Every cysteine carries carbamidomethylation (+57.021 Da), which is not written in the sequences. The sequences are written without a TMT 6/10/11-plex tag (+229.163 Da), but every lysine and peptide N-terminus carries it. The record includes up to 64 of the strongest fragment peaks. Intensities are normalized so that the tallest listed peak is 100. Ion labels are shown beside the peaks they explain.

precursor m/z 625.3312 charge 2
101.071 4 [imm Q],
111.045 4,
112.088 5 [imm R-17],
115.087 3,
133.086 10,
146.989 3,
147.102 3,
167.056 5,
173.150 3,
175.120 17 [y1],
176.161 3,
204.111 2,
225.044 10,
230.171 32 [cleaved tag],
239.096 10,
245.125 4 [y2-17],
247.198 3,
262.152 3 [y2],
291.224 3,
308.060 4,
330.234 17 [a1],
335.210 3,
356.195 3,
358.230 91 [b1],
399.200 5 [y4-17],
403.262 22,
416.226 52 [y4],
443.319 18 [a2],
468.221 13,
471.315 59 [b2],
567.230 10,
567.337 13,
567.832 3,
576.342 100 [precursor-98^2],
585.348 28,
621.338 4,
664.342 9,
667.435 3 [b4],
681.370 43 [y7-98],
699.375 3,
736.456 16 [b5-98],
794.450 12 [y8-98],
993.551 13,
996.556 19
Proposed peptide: QIPVS(ph)PGSR - 99%
Modifications: phosphorylation on S5
Chemical formula: C48[13C]4H90N14[15N]O18P
Mass error: +3.8 ppm
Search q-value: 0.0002
Organism: Mus musculus

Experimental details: The sample was prepared from Mus musculus. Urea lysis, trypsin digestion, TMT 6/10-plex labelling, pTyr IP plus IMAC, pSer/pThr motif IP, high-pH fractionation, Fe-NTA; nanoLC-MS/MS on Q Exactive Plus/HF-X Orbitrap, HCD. Sample details: method: TMT labelled, phosphopeptide enrichment, LC-MS/MS. Digestion: trypsin. Precursor fragmentation: HCD.